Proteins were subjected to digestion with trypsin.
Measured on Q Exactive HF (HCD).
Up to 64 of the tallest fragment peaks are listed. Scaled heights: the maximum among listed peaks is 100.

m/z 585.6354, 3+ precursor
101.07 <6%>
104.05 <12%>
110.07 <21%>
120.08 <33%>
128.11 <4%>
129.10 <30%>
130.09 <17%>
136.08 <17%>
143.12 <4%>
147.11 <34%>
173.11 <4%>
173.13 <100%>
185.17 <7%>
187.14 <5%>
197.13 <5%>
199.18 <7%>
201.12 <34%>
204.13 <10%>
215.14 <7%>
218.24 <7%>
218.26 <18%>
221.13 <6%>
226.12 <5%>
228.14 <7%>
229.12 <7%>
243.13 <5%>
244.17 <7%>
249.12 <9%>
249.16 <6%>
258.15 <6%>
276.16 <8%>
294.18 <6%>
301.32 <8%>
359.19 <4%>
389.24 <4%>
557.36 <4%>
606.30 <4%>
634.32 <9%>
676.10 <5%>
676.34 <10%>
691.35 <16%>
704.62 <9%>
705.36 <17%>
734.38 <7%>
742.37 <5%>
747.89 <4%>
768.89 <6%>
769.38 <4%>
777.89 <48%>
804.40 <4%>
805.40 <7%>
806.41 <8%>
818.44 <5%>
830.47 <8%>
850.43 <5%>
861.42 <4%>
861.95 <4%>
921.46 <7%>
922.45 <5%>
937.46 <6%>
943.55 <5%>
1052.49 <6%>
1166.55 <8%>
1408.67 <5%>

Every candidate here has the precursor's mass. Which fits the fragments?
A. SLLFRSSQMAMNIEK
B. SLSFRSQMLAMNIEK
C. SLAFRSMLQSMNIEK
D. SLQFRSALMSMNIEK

B, SLSFRSQMLAMNIEK. Ion types: b and y; matched: 7 for A, 11 for B, 7 for C and 6 for D.

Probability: 99%
Matched peaks: 147.11 y1+ | 276.16 y2+ | 389.24 y3+ | 634.32 y5+ | 705.36 y6+ | 818.44 y7+ | 734.38 y12++ | 777.89 y13++ | 201.12 b2+ | 806.41 b7+ | 937.46 b8+ | 129.10 y1-H2O+ | 130.09 y1-NH3+ | 258.15 y2-H2O+ | 768.89 y13-H2O++ | 769.38 y13-NH3++ | 173.13 a2+ | 215.14 internal-IE-CO | 228.14 internal-NI | 243.13 internal-IE | 101.07 Imm-Q | 104.05 Imm-M | 120.08 Imm-F